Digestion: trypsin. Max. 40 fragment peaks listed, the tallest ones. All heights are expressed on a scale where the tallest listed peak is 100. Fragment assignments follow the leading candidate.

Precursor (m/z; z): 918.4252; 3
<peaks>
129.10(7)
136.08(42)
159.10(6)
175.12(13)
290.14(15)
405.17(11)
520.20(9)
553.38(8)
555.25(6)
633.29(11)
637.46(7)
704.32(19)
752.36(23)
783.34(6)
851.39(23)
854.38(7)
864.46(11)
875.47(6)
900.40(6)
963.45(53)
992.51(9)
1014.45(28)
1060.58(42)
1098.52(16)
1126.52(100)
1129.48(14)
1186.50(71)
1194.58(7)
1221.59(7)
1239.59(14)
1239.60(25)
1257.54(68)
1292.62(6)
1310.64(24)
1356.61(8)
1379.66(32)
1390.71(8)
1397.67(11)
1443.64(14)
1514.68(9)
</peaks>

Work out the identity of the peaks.
1126.52  b10
1186.50  y10
1257.54  y11
963.45  b9
136.08  imm Y
1379.66  b13-H2O
1014.45  y8
1239.60  b11
1310.64  b12
752.36  b7
851.39  y7
704.32  y6
1098.52  a10
290.14  y2
1443.64  y13
1129.48  y9
175.12  y1
1397.67  b13
633.29  y5
405.17  y3
520.20  y4
1514.68  y14
1356.61  y12
1221.59  b11-H2O
555.25  b10-NH3(2+)
1292.62  b12-H2O

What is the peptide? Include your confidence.
SLTHPSEPNYLASVAGDYFALDDDR, 99%

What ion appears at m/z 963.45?
The peak at m/z 963.45 is b9: the first 9 residues (SLTHPSEPN), charge 1+.

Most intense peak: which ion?
The peak at m/z 1126.52 is the ion b10, which here means the first 10 residues (SLTHPSEPNY), charge 1+.

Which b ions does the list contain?
b7, b9, b10, b11, b12 and b13.